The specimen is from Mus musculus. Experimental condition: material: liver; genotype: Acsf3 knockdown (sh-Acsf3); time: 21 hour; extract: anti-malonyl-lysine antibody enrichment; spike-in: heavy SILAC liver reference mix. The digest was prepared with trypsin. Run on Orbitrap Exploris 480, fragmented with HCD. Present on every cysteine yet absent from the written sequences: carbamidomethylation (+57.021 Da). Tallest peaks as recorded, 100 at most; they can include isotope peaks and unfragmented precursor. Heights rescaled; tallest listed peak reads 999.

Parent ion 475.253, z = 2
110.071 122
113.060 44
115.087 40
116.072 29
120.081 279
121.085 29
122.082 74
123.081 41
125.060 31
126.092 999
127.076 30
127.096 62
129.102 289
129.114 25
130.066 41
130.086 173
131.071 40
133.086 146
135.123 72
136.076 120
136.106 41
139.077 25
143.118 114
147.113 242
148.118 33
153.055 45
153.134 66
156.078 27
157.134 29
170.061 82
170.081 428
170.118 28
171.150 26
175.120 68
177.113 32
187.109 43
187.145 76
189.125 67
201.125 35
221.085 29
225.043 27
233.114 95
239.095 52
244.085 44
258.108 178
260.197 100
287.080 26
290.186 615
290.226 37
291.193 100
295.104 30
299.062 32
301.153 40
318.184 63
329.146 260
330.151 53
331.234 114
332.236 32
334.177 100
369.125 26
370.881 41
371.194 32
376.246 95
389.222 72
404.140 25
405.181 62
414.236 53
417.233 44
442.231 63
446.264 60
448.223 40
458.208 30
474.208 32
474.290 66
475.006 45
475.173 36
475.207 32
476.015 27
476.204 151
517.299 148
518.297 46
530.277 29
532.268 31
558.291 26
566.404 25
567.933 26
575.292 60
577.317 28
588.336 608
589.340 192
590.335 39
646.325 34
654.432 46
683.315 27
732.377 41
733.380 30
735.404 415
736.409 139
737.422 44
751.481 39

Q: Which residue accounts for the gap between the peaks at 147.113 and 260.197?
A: Subtraction gives 113.084, which matches the residue mass of leucine or isoleucine (L/I) (113.084).

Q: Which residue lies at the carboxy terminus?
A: Residue: lysine (K).

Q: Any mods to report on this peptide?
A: Yes. Modification(s): malonylation on K1.

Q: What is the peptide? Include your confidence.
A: K(mal)FAADAIK, 99%

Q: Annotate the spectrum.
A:
120.081	imm. F
121.085	imm. F M+1
129.102	y1-H2O
130.086	y1-NH3
147.113	y1
148.118	y1 M+1
187.109	a1
258.108	int AAD
260.197	y2
329.146	int AADA
330.151	int AADA M+1
331.234	y3
332.236	y3 M+1
334.177	a2
371.194	int ADAI
405.181	int FAAD
446.264	y4
517.299	y5
588.336	y6
589.340	y6 M+1
735.404	y7
736.409	y7 M+1

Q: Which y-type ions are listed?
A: y1, y2, y3, y4, y5, y6 and y7.

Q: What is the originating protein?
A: Transaldolase (Taldo1, Q93092), residues 314 to 321.